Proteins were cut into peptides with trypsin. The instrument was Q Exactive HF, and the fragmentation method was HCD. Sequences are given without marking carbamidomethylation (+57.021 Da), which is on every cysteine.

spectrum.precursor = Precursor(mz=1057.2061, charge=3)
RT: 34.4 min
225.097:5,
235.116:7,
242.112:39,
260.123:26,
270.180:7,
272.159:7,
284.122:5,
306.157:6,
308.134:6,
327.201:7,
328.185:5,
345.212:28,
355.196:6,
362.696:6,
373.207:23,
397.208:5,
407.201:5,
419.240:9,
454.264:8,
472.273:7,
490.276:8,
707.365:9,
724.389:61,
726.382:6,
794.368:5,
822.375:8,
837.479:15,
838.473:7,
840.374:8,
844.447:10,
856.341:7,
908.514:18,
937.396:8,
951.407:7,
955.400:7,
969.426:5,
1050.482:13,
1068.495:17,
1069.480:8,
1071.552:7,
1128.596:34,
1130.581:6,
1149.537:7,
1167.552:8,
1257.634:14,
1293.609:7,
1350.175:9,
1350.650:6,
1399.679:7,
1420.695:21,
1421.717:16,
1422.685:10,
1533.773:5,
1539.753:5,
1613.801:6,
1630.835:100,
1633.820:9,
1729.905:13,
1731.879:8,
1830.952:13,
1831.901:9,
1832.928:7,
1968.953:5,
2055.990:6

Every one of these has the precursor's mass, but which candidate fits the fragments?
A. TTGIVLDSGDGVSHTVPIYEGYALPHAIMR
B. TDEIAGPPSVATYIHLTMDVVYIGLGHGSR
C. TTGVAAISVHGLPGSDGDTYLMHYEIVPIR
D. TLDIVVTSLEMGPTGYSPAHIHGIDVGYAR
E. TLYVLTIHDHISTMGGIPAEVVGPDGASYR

Chosen: A (TTGIVLDSGDGVSHTVPIYEGYALPHAIMR). Ion types: b and y; matched: 19 for A, 0 for B, 1 for C, 1 for D and 2 for E.

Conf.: 0.99
Fragment matches:
1630.835,y14
724.389,y6
242.112,b3-H2O
1128.596,y10
345.212,a4
260.123,b3
373.207,b4
1420.695,y12
908.514,y8
837.479,y7
1257.634,y11
1830.952,y16
1729.905,y15
1422.685,b15-H2O
844.447,b9
707.365,y6-NH3
419.240,y3
454.264,b5-H2O
490.276,y4
1731.879,b18-H2O
270.180,internal GIV
272.159,internal TGI
235.116,internal PH
472.273,b5
355.196,b4-H2O
1613.801,y14-NH3
306.157,y2
362.696,y6++
1533.773,y13
1539.753,b16
225.097,internal SH
328.185,internal VLD